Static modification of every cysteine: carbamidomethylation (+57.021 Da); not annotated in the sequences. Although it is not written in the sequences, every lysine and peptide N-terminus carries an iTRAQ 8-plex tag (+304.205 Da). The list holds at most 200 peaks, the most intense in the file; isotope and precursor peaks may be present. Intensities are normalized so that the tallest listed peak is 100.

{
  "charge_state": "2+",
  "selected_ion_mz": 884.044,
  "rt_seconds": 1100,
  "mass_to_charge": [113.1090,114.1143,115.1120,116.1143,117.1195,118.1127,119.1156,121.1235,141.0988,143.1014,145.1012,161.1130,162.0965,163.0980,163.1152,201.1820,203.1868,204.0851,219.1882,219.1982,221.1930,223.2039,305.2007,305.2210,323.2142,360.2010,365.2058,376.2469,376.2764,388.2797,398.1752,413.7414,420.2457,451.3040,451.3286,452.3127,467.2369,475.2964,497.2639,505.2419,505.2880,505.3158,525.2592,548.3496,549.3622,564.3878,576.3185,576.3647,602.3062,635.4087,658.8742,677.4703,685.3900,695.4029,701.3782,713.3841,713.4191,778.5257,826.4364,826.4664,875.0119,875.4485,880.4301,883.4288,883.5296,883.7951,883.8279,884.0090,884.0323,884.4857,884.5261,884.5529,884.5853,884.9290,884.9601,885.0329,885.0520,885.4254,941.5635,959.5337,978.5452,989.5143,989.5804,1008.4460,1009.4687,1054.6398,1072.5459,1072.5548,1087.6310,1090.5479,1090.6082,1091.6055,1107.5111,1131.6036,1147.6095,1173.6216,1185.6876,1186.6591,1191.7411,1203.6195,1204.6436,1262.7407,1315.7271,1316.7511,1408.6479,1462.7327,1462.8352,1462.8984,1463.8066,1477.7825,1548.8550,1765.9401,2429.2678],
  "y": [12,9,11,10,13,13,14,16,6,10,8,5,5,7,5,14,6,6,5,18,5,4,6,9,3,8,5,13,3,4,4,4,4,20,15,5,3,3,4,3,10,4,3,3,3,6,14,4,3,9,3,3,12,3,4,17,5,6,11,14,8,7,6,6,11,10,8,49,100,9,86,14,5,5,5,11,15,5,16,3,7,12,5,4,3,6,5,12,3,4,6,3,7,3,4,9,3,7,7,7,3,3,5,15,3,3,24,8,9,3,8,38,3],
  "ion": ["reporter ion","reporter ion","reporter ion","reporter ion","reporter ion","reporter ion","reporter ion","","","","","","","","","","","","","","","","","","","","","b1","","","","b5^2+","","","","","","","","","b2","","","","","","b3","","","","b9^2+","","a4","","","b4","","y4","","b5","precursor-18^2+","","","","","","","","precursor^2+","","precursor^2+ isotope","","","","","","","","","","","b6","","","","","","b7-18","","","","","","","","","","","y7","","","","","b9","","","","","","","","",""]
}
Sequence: AEAHLYTIIK
Conf.: secure
Matched intensity: 38%; Cleavages seen: 7 of 9; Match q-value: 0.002; Order taken from the database: T7-I9

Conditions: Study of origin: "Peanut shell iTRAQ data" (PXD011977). The specimen is from Arachis hypogaea. Conditions of this sample: run type: fraction series; material: shell; extract: high-pH reversed-phase peptide fraction; itraq channels: mixed treatment conditions. The protein sample was treated with trypsin for digestion. The instrument used was TripleTOF 5600.